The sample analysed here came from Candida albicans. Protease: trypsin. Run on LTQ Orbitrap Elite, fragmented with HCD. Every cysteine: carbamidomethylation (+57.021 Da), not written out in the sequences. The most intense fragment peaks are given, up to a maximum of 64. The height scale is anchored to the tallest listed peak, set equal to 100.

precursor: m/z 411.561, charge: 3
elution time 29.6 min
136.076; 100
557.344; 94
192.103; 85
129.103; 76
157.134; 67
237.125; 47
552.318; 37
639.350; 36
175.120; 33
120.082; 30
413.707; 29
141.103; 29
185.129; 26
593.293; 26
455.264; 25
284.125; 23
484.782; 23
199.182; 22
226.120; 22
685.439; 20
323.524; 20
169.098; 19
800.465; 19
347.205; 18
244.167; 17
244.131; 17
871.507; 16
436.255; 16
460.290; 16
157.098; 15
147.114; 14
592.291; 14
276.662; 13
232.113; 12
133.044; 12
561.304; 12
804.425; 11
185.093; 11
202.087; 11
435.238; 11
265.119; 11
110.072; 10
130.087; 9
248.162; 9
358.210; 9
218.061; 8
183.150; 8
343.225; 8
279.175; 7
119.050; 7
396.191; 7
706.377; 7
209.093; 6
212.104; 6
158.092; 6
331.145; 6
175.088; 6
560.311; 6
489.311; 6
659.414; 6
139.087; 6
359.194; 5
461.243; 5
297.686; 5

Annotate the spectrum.
175.12 = y1 +R, 347.21 = y3 +AT, 460.29 = y4 +L, 557.34 = y5 +P, 279.18 = y5^2, 685.44 = y6 +K, 343.23 = y6^2, 800.47 = y7 +D, 871.51 = y8 +A, 436.26 = y8^2, 484.78 = y9^2 +P, 323.52 = y9^3, 265.12 = b2 +YT, 158.09 = y1-NH3, 237.13 = a2, 284.13 = internal PAD, 136.08 = imm(Y)

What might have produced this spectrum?
- YTPADKPLATR (99%)
Probably co-isolated: ALSPPNPK [z=2] - 147.11 = y1, 185.13 = b2, 244.17 = y2, 358.21 = y3, 455.26 = y4, 552.32 = y5, 639.35 = y6